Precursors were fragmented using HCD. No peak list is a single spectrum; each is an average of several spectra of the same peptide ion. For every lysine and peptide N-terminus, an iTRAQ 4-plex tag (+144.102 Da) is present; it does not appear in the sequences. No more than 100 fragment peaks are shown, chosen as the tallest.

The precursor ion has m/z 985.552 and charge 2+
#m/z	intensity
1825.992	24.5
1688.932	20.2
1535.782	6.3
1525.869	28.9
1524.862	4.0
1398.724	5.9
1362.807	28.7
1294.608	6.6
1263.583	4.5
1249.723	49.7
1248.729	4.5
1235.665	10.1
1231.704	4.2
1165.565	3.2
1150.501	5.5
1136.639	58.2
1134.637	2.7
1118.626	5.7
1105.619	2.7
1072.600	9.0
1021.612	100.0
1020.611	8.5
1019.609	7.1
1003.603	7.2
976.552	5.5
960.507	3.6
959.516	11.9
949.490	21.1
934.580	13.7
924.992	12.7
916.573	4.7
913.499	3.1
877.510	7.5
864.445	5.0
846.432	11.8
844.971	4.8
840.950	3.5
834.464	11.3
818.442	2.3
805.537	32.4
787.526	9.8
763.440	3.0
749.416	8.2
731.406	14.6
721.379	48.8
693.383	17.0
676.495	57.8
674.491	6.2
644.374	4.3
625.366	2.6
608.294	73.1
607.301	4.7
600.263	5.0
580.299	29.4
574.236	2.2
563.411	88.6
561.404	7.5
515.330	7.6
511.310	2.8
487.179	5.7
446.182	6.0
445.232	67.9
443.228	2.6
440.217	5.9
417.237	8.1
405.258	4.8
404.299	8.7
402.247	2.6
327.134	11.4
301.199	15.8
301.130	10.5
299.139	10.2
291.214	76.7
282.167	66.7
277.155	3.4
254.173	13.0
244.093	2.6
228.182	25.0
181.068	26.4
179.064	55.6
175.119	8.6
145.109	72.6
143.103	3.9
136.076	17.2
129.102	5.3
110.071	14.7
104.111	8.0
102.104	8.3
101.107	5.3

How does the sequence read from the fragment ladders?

Converting the precursor at m/z 985.552 (2+) to neutral mass gives 1969.089 Da.

y series, reading in from the C-terminus, initial value water plus a proton (19.018):
y1 291.214: +272.196 = K(+144.10)
y2 563.411: +272.197 = K(+144.10)
y3 676.495: +113.084 = L/I
y4 805.537: +129.042 = E
y5 934.580: +129.043 = E
y6 1021.612: +87.032 = S
y7 1136.639: +115.027 = D
y8 1249.723: +113.084 = L/I
y9 1362.807: +113.084 = L/I
y10 1525.869: +163.062 = Y
y11 1688.932: +163.063 = Y
How far from the last y ion to MH+? 281.16 = H with the terminal +144.10

Starting from a proton (1.007), the b series reads from the N-terminus:
b1 282.167: +281.160 = H with the terminal +144.10
b2 445.232: +163.065 = Y
b3 608.294: +163.062 = Y
b4 721.379: +113.085 = L/I
b5 834.464: +113.085 = L/I
b6 949.490: +115.026 = D
b8 1165.565: +216.075 = a gap consistent with C + L/I, or D + T, or E + S
b9 1294.608: +129.043 = E
Step from the last b ion to MH+ less water: 657.48 = a gap, left open

Sequence matched: HYYLLDSEELKK (theoretical mass 1969.089 Da). The mass differences alone cannot distinguish L from I.

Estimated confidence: secure, 99%
Assigned peaks:
291.214,y1
563.411,y2
676.495,y3
805.537,y4
934.580,y5
1021.612,y6
511.310,y6^2+
1136.639,y7
1249.723,y8
625.366,y8^2+
1362.807,y9
1525.869,y10
763.440,y10^2+
1688.932,y11
844.971,y11^2+
282.167,b1
445.232,b2
608.294,b3
721.379,b4
834.464,b5
949.490,b6
1165.565,b8
1294.608,b9
787.526,y4-H2O
916.573,y5-H2O
1003.603,y6-H2O
1118.626,y7-H2O
1231.704,y8-H2O
254.173,a1
417.237,a2
580.299,a3
693.383,a4
976.552,precursor-H2O^2+
277.155,int YL
299.139,int YY-CO
327.134,int YY
440.217,int YYL
515.330,int ELK
644.374,int EELK
110.071,H immonium
136.076,Y immonium
145.109,whole tag